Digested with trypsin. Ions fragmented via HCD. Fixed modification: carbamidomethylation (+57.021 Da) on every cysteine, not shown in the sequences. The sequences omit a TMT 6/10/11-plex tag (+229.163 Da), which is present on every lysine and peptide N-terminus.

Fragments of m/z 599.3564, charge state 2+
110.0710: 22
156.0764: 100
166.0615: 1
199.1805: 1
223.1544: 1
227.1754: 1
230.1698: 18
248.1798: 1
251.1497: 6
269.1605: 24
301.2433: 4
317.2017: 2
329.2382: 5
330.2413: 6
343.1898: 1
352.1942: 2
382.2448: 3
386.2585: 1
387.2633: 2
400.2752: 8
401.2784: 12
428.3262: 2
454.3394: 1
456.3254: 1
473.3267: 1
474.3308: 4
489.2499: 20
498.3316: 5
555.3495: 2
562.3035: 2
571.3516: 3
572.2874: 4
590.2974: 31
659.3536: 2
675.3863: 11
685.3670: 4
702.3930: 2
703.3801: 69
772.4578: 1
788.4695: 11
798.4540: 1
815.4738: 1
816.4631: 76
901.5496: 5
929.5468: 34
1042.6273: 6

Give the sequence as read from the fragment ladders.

Neutral mass 1196.698 Da (precursor m/z 599.3564, 2+).

We read the y series from the C-terminus, starting from water plus a proton (19.018):
y1 156.0764: +137.0586 = H
y2 269.1605: +113.0841 = L/I
y3 382.2448: +113.0843 = L/I
Subtract the last y ion from the whole peptide (MH+): 815.46 = unidentified residues

b-ion series, N-terminus onward, starting at 1.007 (a proton):
b1 317.2017: +316.1944 = S with the terminal +229.16
b3 489.2499: +172.0482 = a gap consistent with D + G
b4 590.2974: +101.0475 = T
b5 703.3801: +113.0827 = L/I
b6 816.4631: +113.0830 = L/I
b7 929.5468: +113.0837 = L/I
b8 1042.6273: +113.0805 = L/I
End of the b ladder to MH+ - H2O: 137.07 = H

The steps fix S{172.0482}TLLLLH, where a mass stands for residues that they leave open. Leu and Ile weigh the same, so both are written L.

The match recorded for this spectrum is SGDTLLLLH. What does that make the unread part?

The gap of 172.0482 is GD, calculated 172.048.
The whole peptide comes to 1196.697 Da, against 1196.698 measured.

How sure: 99%
Peak annotations:
mz,ion
110.0710,Imm-H
156.0764,y1
199.1805,int(LL-CO)
227.1754,int(LL)
230.1698,whole tag
251.1497,y2-H2O
269.1605,y2
317.2017,b1
382.2448,y3
489.2499,b3
562.3035,a4
572.2874,b4-H2O
590.2974,b4
675.3863,a5
685.3670,b5-H2O
703.3801,b5
788.4695,a6
798.4540,b6-H2O
816.4631,b6
901.5496,a7
929.5468,b7
1042.6273,b8